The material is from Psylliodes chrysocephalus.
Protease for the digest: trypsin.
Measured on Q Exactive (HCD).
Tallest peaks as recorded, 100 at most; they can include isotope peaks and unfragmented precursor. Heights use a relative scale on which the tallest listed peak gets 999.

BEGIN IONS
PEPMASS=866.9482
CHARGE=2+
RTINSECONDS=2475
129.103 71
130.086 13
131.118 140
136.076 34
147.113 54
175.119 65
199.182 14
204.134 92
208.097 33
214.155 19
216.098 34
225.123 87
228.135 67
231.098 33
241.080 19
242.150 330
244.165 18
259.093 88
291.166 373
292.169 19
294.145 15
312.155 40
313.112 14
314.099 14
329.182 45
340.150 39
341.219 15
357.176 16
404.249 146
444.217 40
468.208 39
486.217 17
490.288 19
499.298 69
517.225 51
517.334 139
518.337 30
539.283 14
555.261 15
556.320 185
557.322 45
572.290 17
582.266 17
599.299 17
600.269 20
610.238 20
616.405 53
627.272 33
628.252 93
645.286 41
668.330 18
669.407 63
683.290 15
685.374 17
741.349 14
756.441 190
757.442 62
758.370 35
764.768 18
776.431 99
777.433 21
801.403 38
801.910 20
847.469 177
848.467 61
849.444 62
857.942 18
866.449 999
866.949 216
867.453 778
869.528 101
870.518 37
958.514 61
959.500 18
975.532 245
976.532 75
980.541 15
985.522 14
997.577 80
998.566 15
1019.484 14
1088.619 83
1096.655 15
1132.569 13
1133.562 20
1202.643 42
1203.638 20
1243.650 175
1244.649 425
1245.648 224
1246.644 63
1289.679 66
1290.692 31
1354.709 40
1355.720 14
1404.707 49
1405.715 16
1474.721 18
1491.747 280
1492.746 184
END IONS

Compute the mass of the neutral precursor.
A neutral mass of 1731.882 Da follows from (m/z − 1.00728) × 2.

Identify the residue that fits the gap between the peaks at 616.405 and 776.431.
The residue matching the gap of 160.026 is cysteine (C) with carbamidomethylation, residue mass 160.031.

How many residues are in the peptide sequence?
16 residues.

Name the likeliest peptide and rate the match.
IQSDSNIQAC(cam)VLISGK
ID confidence: 99%

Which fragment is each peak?
* 129.103 = y1-H2O
* 130.086 = y1-NH3
* 147.113 = y1
* 204.134 = y2
* 214.155 = a2
* 216.098 = QS internal
* 225.123 = b2-NH3
* 228.135 = NI internal
* 242.150 = b2
* 291.166 = y3
* 292.169 = y3 iso1
* 312.155 = b3-NH3
* 329.182 = b3
* 404.249 = y4
* 444.217 = b4
* 517.334 = y5
* 518.337 = y5 iso1
* 616.405 = y6
* 627.272 = b6-H2O
* 628.252 = b6-NH3
* 645.286 = b6
* 741.349 = b7-NH3
* 758.370 = b7
* 776.431 = y7
* 777.433 = y7 iso1
* 801.403 = y15-H2O++
* 801.910 = y15-H2O++ iso1
* 847.469 = y8
* 848.467 = y8 iso1
* 857.942 = p-H2O++
* 866.949 = p++
* 958.514 = y9-NH3
* 975.532 = y9
* 976.532 = y9 iso1
* 1088.619 = y10
* 1202.643 = y11
* 1203.638 = y11 iso1
* 1289.679 = y12
* 1290.692 = y12 iso1
* 1404.707 = y13
* 1405.715 = y13 iso1
* 1474.721 = y14-NH3
* 1491.747 = y14
* 1492.746 = y14 iso1